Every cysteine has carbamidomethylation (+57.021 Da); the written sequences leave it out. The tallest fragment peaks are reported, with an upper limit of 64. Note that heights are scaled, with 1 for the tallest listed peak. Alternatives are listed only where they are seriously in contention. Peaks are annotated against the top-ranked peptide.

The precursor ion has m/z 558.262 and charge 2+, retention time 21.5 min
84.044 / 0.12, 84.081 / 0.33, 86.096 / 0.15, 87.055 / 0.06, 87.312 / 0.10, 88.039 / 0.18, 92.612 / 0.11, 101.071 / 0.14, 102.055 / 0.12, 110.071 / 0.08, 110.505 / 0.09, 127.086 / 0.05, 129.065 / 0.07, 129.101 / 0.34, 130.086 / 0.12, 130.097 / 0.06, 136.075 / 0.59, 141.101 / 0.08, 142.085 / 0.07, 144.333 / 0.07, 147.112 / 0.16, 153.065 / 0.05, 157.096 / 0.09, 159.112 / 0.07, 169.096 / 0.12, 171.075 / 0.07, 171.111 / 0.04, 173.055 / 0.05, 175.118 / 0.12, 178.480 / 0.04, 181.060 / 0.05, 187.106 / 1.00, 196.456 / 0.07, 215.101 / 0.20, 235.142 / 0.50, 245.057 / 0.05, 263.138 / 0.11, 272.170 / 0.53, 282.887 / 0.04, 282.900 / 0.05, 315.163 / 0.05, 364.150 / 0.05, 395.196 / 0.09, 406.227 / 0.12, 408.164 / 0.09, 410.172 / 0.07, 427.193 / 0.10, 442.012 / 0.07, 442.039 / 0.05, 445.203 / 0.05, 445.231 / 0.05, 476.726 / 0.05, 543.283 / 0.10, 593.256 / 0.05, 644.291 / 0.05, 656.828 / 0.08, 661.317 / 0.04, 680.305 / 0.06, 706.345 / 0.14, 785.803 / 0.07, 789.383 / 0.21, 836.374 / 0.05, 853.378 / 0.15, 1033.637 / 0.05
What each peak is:
ion	m/z
y(1)	147.11
y(4)	406.23
y(5)	543.28
y(6)	706.35
y(7)	853.38
y(7)^2	427.19
y(8)^2	476.73
b(2)	263.14
b(3)	410.17
y(1)-H2O	129.10
y(1)-NH3	130.09
y(7)-CH4SO	789.38
y(7)-CH4SO^2	395.20
a(2)	235.14
K-NH3 immonium	84.08
H immonium	110.07
Y immonium	136.08
Proposed sequence: YVM(ox)YHGTTK, 0.99
Chemical formula: C50H74N12O15S
Bond coverage: 6 of 8
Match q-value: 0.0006
Observed mass: 1114.509 Da

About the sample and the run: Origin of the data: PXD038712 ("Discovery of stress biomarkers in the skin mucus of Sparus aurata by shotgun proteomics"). Sample species: Sparus aurata. Conditions of this sample: material: skin mucus; treatment: repeated net-handling. Cleavage enzyme: trypsin. The spectra were recorded on Q Exactive.